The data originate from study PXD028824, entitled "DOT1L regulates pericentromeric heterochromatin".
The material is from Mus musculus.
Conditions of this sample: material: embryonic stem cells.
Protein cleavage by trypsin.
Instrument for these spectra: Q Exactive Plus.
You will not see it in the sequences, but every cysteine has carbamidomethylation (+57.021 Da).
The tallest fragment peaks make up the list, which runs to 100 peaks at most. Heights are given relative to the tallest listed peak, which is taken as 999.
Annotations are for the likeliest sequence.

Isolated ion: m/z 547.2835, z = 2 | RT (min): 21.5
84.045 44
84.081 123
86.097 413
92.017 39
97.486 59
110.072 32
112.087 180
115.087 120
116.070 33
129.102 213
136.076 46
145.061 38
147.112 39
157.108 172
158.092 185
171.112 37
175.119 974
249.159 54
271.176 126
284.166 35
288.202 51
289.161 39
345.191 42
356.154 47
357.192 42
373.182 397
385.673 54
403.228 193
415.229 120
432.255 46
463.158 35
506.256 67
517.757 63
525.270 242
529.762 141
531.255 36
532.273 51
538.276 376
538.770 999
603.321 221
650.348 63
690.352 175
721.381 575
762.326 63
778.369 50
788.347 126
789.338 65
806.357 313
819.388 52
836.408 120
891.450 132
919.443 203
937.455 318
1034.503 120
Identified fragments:
ion	m/z
precursor-NH3++	538.770
y1	175.119
y7	721.381
imm(L/I)	86.097
b3	373.182
precursor-H2O++	538.276
y9	937.455
b8	806.357
b9	919.443
y1-NH3	158.092
imm(R-NH3)	112.087
y1-H2O	157.108
a9	891.450
b8-H2O	788.347
y2-NH3	271.176
y8	836.408
b8-NH3	789.338
y6	650.348
y8-NH3	819.388
y2	288.202
a8	778.369
b3-NH3	356.154
a3	345.191
b5	531.255
Plausible peptides:
  RTDASSSTLR, very strong
Modified residues: none
Molecular formula: C42H76N16O18
Matched intensity: 70%
Backbone bonds with an ion: 7 of 9
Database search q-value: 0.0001